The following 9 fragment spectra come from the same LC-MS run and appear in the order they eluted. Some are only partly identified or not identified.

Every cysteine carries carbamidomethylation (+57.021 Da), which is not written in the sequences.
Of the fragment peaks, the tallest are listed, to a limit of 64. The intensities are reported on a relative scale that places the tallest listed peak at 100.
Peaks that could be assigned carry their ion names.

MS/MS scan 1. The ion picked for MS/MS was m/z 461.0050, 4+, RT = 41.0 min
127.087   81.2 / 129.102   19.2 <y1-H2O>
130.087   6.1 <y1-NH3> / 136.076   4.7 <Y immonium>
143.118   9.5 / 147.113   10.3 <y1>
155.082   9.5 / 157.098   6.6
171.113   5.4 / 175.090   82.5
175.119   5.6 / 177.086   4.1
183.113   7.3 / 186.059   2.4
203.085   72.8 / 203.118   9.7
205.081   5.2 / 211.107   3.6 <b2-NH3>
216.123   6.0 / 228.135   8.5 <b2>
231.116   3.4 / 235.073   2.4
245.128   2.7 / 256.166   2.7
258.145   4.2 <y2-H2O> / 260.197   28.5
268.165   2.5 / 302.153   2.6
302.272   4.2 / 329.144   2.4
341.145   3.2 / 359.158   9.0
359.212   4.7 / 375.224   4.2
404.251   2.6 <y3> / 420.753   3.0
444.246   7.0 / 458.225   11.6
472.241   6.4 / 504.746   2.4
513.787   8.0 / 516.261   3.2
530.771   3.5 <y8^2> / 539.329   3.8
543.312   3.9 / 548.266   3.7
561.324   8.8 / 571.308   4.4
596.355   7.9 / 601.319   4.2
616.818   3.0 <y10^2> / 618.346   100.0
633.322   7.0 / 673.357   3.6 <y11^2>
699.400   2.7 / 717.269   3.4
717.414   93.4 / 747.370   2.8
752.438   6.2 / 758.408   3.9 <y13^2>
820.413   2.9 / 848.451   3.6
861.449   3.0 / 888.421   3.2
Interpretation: LNPGILATHQEYVKEK at M+1, probability 0.90

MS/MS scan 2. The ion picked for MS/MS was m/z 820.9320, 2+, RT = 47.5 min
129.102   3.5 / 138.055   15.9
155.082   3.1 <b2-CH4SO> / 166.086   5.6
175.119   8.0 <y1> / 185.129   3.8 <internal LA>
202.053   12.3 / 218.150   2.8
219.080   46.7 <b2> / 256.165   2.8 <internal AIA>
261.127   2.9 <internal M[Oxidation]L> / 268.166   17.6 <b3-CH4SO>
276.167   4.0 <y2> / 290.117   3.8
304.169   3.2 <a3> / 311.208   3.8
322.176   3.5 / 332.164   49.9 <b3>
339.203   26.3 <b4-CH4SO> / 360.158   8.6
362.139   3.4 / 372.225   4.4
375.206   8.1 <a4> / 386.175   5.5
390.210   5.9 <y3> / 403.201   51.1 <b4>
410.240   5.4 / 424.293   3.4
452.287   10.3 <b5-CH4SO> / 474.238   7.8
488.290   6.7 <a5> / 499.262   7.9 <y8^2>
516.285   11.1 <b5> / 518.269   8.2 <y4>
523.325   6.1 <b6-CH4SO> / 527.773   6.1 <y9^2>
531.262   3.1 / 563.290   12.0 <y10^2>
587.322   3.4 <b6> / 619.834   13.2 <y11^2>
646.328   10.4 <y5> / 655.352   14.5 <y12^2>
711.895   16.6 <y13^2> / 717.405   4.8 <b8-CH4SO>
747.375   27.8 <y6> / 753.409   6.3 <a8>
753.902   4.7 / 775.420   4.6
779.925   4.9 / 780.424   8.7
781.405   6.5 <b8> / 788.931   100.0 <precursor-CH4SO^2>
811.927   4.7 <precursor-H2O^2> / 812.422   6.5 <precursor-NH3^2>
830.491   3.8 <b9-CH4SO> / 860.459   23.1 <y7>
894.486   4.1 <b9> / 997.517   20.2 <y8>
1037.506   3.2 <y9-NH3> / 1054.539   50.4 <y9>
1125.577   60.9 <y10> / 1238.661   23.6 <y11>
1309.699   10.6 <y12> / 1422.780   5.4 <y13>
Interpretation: AM[Oxidation]LAIAGHLTQQNTR, probability 0.99

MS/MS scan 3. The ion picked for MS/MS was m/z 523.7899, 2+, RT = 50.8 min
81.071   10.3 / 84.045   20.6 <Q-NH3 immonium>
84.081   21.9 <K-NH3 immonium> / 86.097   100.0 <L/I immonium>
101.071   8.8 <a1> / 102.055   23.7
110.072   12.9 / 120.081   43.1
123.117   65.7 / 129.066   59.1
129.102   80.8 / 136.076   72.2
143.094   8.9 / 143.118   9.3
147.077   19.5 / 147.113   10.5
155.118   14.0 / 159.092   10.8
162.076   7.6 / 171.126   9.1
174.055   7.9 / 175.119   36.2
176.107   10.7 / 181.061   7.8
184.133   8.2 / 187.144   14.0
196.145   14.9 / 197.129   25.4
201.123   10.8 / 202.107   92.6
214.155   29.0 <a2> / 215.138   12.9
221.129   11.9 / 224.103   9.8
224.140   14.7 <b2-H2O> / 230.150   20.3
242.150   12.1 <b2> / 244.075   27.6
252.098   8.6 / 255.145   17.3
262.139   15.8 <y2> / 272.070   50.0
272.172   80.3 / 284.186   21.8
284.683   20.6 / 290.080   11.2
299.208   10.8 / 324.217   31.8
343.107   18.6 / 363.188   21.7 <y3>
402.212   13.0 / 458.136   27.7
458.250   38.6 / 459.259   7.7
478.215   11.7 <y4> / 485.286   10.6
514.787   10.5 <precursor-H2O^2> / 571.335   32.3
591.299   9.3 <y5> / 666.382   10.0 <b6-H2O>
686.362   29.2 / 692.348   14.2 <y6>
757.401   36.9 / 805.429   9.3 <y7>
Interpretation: QLLTLDTKD, probability 0.95

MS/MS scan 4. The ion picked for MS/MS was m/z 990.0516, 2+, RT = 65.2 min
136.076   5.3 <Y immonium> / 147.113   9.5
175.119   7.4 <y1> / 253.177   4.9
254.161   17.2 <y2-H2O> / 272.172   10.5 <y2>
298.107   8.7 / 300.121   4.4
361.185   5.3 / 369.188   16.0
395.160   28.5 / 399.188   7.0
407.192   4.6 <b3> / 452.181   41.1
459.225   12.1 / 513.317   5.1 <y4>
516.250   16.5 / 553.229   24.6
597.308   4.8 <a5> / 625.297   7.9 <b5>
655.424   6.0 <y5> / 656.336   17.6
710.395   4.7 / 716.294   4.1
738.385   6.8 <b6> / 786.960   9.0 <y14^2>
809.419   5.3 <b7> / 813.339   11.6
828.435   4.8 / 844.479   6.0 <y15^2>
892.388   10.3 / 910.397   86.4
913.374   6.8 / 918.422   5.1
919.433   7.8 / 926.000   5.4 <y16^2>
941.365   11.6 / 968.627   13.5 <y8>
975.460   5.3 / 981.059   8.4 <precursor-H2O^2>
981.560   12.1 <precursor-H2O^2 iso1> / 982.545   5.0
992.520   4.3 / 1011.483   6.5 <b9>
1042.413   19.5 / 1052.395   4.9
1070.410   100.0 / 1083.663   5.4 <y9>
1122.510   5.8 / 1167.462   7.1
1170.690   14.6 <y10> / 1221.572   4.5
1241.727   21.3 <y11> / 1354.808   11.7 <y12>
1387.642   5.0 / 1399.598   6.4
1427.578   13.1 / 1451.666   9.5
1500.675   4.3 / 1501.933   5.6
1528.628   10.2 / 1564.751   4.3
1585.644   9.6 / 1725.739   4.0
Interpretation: KYDAFLASDSLIK[Methyl]QIPR, probability 0.90

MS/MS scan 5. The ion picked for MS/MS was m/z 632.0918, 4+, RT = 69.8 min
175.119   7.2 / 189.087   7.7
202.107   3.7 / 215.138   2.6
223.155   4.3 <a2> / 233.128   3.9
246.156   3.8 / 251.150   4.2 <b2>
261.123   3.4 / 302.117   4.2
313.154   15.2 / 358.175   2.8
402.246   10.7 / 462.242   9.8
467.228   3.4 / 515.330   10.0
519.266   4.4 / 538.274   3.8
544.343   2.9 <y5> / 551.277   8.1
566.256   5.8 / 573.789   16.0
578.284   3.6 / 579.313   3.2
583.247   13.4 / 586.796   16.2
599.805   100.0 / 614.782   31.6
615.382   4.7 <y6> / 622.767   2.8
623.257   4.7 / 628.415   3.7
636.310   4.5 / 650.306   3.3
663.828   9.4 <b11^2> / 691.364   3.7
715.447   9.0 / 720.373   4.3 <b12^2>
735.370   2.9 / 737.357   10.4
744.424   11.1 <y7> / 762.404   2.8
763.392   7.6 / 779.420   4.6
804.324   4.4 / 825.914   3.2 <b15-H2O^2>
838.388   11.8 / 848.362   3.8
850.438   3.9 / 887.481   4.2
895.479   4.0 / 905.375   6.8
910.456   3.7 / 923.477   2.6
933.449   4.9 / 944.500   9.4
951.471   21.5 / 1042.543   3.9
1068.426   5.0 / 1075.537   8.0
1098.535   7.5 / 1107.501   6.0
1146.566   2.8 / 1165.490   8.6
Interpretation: HIFCEK[Methyl]PIATDLAGTIEAVQVAK, probability 0.15; else HIFCEKPIATD[Methyl]LAGTIEAVQVAK, probability 0.10; else HIFCE[Methyl]KPIATDLAGTIEAVQVAK, probability 0.10

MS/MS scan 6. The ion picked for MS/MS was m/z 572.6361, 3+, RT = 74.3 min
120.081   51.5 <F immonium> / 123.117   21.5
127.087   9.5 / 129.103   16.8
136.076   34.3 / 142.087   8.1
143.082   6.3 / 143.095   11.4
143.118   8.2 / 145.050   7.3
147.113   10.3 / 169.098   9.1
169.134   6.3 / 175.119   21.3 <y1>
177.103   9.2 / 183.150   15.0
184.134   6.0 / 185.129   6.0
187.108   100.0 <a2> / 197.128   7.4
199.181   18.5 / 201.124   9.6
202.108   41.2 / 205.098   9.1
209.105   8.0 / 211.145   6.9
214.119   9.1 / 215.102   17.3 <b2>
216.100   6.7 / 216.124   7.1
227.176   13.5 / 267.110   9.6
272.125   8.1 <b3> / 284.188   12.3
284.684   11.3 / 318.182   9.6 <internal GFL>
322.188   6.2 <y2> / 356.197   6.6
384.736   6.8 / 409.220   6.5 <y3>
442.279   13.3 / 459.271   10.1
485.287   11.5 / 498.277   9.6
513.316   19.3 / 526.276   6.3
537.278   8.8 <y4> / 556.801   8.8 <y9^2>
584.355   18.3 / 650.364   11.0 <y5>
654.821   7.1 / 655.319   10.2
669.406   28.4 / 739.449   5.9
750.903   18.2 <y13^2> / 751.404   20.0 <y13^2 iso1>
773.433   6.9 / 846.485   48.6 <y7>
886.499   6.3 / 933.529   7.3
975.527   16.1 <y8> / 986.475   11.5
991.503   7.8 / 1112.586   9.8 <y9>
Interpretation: DVGFLAHEPVLQSFR at M+1, probability 0.99

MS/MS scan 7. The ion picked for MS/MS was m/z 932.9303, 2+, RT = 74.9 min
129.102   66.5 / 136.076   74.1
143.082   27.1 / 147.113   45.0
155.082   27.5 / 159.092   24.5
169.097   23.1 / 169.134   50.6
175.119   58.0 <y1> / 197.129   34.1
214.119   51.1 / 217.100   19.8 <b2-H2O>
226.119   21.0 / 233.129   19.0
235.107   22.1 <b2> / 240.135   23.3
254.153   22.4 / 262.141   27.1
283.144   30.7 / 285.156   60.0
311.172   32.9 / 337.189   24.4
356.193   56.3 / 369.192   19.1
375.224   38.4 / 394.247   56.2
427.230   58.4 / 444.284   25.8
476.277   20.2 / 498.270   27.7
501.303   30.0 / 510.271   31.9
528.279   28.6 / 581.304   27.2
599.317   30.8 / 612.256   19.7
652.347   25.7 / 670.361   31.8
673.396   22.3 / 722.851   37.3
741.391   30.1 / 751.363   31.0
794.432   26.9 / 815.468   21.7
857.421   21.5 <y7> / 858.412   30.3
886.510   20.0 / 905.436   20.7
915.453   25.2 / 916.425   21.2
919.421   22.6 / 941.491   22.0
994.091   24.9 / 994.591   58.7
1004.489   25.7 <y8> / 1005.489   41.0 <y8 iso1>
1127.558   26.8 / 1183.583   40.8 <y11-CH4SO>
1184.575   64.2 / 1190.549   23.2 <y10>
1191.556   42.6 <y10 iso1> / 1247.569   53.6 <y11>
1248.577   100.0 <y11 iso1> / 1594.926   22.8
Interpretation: FSEGPVGGEFSLTM[Oxidation]SFR at M+1, probability 0.80

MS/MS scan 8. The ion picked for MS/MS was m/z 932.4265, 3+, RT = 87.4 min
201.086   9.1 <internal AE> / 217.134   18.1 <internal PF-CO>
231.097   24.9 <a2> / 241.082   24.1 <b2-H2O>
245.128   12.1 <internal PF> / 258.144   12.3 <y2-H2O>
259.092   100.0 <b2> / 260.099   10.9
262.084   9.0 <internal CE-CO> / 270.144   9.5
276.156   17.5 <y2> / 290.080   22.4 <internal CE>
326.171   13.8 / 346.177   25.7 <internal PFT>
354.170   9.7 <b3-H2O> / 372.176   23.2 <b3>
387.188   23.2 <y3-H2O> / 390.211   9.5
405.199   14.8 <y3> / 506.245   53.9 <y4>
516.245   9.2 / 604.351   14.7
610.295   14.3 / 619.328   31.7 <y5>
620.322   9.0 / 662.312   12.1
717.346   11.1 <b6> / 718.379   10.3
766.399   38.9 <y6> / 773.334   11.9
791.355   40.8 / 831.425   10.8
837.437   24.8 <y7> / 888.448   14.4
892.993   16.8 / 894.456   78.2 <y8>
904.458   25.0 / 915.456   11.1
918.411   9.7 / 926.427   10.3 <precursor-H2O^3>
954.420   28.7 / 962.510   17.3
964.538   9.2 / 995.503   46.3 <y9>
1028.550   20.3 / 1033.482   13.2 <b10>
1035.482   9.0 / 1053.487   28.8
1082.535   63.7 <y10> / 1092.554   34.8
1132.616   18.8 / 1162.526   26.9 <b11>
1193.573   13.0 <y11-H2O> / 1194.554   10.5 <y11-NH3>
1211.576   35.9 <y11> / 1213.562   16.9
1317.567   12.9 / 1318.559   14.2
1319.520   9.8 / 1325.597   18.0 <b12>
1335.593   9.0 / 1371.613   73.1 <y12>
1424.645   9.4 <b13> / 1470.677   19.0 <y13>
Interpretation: EEIPFTSTGAEYVCESTGAFLTEEK, probability 0.99

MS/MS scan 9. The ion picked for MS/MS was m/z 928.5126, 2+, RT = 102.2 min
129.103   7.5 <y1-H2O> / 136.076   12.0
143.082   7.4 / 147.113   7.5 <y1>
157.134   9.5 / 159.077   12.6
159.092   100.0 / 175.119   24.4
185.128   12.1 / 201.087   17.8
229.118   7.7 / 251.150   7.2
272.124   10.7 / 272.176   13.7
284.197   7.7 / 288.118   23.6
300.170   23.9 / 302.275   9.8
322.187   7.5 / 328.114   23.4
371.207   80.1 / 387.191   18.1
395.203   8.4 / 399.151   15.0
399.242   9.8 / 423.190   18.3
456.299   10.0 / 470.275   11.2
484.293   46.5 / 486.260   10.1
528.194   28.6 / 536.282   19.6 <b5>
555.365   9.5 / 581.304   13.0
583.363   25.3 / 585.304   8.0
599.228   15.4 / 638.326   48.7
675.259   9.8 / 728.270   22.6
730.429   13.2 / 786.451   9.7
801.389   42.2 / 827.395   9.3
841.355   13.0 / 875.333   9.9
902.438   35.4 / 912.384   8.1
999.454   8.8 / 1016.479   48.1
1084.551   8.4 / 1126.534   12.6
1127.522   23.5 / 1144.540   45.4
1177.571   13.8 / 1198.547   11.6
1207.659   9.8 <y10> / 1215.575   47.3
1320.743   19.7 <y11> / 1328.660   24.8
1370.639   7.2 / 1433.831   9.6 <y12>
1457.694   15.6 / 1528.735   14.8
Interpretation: N[Deamidated]GIHILDLIQTTEFLK, probability 0.30

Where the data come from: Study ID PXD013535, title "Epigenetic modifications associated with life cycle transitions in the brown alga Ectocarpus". Organism of origin: Ectocarpus siliculosus. The digestion used trypsin. Instrument: Q Exactive HF-X; fragmentation: HCD.